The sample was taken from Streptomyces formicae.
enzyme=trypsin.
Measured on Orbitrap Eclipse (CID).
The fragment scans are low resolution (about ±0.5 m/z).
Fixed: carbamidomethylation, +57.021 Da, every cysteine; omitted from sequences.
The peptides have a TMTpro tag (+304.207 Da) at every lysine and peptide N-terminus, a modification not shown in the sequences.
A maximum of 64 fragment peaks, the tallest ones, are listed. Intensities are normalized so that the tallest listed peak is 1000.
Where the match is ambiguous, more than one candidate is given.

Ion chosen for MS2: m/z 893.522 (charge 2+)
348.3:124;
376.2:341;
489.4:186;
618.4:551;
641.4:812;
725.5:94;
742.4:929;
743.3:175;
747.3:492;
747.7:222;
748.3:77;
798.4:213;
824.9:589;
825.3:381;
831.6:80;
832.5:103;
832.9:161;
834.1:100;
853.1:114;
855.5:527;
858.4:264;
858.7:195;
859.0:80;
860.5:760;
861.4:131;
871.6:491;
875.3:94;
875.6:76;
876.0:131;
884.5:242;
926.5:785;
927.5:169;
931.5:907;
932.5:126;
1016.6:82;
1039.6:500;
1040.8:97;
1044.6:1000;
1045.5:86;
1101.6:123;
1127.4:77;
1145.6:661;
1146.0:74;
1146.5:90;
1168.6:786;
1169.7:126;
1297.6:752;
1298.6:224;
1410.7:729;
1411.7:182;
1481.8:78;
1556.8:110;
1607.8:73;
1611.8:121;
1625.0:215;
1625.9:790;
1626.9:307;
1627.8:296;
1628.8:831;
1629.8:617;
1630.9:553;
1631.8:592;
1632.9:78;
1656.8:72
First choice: ALEELAITPAQVAR
Reliability: 0.99
Mods: only the fixed ones | Formula: C73[13C]7H137N19[15N]2O24 | Calculated monoisotopic mass: 1785.0321 Da | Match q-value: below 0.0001 | Neutral mass: 1785.029 Da
Peak annotations:
a1: 348.3
b1: 376.2
b2: 489.4
b3: 618.4
y6: 641.4
y7: 742.4
y7 13C: 743.3
b4: 747.3
a5: 832.5
y8: 855.5
b5: 860.5
b5 13C: 861.4
precursor-H2O++: 884.5
y9: 926.5
y9 13C: 927.5
b6: 931.5
b6 13C: 932.5
a7: 1016.6
y10: 1039.6
b7: 1044.6
b7 13C: 1045.5
b8: 1145.6
y11: 1168.6
y11 13C: 1169.7
y12: 1297.6
y12 13C: 1298.6
y13: 1410.7
y13 13C: 1411.7
b13: 1611.8